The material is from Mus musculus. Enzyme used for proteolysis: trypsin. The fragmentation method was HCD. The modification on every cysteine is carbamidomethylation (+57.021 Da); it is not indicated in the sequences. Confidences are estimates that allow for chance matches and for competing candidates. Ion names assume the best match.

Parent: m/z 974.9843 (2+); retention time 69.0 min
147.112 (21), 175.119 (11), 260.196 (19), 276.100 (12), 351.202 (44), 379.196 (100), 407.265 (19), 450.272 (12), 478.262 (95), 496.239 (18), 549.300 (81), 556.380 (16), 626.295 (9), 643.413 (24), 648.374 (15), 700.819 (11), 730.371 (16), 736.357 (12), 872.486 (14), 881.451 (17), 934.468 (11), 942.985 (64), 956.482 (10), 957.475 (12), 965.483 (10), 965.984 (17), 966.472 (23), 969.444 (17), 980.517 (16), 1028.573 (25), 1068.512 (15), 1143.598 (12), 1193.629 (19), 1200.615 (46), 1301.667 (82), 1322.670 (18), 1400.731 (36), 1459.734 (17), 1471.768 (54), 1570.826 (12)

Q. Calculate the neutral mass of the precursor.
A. 1947.954 Da, i.e. (m/z − 1.00728) × 2.

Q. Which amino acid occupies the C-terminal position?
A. It is lysine (K).

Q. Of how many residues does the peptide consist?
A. Residues: 18.

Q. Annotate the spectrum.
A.
147.112 y1+ +K
260.196 y2+ +L
407.265 y3+ +F
881.451 y8+
980.517 y9+ +V
1193.629 y11+ +NV
1322.670 y12+ +E
1459.734 y13+ +H
730.371 y13++
276.100 b3+ +GAM(ox)
969.444 b9+
1068.512 b10+ +V
700.819 b13++ +SNM
626.295 b12-H2O++
942.985 parent-CH4SO++
965.984 parent-H2O++
966.472 parent-NH3++

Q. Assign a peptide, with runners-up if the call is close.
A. GAM(ox)LTHENVVSNMAAFLK
Certainty: 0.99
Also possible: none